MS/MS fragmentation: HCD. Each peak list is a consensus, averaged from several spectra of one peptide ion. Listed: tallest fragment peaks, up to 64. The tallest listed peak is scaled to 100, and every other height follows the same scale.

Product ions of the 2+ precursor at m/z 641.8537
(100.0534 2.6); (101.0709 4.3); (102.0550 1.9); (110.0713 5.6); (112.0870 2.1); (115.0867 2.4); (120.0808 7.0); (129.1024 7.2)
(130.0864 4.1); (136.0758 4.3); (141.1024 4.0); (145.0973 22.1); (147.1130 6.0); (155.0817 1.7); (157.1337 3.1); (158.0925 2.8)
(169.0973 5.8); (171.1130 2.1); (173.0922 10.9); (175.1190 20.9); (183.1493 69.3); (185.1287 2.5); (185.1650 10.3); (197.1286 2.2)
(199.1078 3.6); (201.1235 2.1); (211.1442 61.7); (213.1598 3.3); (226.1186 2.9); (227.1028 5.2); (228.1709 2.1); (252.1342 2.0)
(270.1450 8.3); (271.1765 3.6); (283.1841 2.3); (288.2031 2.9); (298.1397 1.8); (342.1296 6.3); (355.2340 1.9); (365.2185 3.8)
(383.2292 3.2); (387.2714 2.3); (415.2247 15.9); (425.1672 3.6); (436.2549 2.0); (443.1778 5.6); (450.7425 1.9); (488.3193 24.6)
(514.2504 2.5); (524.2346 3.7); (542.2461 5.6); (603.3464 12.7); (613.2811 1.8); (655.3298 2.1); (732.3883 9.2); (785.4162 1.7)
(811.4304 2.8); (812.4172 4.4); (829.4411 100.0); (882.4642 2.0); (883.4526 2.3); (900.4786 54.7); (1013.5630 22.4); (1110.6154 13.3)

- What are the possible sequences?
  * TAPLAPEDTVIR	99%

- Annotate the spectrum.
  y1 +R (175.1190), y2 +I (288.2031), y3 +V (387.2714), y4 +T (488.3193), y5 +D (603.3464), y6 +E (732.3883), y7 +P (829.4411), y7++ (415.2247), y8 +A (900.4786), y8++ (450.7425), y9 +L (1013.5630), y10 +P (1110.6154), b2 +TA (173.0922), b3 +P (270.1450), b4 +L (383.2292), y1-NH3 (158.0925), y2-NH3 (271.1765), y7-H2O (811.4304), y7-NH3 (812.4172), y8-H2O (882.4642), y8-NH3 (883.4526), b2-H2O (155.0817), b3-H2O (252.1342), b4-H2O (365.2185), b5-H2O (436.2549), a2 (145.0973), a4 (355.2340), internal AP-CO (141.1024), internal LA-CO (157.1337), internal AP (169.0973), internal PL-CO (183.1493), internal LA (185.1287), internal VI-CO (185.1650), internal PE-CO (199.1078), internal TV (201.1235), internal PL (211.1442), internal VI (213.1598), internal PE (227.1028), internal APE (298.1397), internal PED (342.1296), internal PEDT (443.1778), internal PEDTV (542.2461), internal PEDTVI (655.3298), immonium E (102.0550), immonium R-NH3 (112.0870)

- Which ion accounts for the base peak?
  m/z: 829.4411 | Ion: y7 | Description: the last 7 residues (PEDTVIR), charge 1+

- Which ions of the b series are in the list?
  b2, b3 and b4.

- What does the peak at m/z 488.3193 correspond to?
  The signal at m/z 488.3193 is annotated y4: the last 4 residues (TVIR), charge 1+.